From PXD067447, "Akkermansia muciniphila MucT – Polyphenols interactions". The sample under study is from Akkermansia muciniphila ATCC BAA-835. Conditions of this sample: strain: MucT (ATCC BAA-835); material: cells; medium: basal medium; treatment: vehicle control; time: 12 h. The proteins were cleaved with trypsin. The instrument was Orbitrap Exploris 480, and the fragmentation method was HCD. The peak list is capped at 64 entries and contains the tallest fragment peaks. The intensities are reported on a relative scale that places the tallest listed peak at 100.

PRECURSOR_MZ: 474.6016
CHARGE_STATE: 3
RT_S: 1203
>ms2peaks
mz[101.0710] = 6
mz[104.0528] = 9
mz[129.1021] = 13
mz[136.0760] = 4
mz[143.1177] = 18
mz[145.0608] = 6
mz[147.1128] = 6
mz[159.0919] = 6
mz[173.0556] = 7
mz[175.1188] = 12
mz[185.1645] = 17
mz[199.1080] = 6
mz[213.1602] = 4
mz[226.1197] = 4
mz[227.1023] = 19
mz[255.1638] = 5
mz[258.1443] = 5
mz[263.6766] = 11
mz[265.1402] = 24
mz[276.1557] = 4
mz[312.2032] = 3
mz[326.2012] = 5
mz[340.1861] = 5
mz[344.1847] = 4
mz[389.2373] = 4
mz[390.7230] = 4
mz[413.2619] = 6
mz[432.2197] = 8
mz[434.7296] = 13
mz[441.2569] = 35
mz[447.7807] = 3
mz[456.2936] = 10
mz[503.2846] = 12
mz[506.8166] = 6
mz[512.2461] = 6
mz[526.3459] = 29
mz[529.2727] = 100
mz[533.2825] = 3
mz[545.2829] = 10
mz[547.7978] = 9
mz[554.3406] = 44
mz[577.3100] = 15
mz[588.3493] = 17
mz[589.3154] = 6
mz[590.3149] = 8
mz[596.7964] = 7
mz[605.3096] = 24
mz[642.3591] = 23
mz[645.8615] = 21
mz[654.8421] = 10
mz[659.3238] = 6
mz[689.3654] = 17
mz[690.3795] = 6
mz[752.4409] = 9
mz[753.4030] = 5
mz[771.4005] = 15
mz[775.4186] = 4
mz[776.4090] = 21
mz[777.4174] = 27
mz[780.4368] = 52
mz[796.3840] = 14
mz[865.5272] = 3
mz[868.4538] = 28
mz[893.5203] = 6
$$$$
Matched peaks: 175.1188 y1+, 432.2197 y3+, 529.2727 y4+, 265.1402 y4++, 642.3591 y5+, 771.4005 y6+, 868.4538 y7+, 434.7296 y7++, 441.2569 b4+, 554.3406 b5+, 326.2012 b6++, 780.4368 b7+, 390.7230 b7++, 893.5203 b8+, 512.2461 y4-NH3+, 413.2619 a4+, 526.3459 a5+, 752.4409 a7+, 865.5272 a8+, 199.1080 int. PE-CO, 226.1197 int. PQ, 227.1023 int. PE, 340.1861 int. IPE, 101.0710 imm. Q
Peptide candidates:
* VRGQIPELPQER (0.99)
Precursor error: +3.0 ppm
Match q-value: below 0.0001
Neutral mass: 1420.783 Da
Residues whose order the peaks leave open: V1-Q4, Q10-E11